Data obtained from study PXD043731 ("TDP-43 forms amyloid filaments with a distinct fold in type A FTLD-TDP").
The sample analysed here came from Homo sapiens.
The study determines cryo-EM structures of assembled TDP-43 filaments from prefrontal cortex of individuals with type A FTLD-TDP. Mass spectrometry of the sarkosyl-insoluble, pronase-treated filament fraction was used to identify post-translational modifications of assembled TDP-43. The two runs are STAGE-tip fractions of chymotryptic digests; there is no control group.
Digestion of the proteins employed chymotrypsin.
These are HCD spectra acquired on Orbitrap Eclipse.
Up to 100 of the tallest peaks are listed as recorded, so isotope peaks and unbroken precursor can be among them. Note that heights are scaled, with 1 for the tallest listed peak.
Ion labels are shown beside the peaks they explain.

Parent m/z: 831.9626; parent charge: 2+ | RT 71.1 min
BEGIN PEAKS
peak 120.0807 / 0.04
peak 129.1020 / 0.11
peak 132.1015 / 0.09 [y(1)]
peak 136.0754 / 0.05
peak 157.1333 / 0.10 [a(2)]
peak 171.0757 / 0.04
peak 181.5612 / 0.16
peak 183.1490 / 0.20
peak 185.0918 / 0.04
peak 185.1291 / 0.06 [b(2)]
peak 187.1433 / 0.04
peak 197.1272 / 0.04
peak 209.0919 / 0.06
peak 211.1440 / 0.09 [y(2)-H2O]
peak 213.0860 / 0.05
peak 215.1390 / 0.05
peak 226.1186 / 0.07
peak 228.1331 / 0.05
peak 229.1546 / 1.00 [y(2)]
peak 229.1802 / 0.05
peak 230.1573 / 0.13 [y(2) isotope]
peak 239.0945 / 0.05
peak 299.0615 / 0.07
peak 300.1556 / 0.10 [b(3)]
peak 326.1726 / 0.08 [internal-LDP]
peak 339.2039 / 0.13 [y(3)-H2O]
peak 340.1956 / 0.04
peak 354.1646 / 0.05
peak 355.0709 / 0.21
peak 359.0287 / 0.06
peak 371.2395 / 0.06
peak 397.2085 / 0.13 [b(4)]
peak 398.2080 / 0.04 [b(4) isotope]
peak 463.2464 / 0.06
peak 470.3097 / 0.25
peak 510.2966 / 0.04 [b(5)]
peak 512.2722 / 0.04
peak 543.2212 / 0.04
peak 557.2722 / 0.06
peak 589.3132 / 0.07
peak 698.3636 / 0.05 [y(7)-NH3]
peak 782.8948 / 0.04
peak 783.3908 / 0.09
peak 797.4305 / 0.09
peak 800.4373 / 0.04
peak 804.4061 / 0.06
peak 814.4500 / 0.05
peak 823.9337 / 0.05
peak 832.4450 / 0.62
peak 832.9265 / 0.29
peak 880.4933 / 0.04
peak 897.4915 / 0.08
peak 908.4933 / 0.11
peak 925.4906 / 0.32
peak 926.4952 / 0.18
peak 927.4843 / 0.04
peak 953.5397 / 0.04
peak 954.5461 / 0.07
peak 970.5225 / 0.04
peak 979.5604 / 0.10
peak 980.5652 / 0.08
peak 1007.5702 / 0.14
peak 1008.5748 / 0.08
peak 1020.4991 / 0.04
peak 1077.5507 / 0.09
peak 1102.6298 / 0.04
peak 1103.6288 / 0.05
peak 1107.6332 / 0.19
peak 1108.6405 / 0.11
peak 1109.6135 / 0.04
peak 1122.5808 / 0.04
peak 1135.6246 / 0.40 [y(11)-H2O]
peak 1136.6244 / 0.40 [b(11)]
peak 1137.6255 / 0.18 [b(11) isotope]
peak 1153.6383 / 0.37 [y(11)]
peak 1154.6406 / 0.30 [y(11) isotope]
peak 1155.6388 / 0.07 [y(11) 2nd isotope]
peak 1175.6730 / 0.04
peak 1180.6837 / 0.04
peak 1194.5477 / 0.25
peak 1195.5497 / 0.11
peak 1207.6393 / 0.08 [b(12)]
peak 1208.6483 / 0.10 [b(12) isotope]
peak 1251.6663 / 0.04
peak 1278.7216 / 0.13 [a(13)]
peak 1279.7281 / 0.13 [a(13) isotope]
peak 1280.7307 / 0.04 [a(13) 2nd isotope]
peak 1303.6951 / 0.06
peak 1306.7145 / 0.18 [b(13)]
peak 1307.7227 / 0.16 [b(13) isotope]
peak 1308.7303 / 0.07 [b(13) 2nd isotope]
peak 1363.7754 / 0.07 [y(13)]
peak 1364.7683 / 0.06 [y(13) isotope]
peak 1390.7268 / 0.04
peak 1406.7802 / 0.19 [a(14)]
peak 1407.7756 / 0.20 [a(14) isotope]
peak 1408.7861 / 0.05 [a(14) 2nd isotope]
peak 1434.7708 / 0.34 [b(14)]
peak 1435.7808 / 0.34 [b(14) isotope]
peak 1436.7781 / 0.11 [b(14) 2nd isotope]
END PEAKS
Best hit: ALDPIPGRQSTAVQPL [0.99]
Calculated mass: 1661.9101 Da
Precursor error: +0.3 ppm
Bonds covered: 9 of 15
Source protein: Protein bassoon (BSN, Q9UPA5)
Position in protein: 1699-1714
Taxon: Homo sapiens
Order not fixed by the main ion series: A1-L2, P6-T11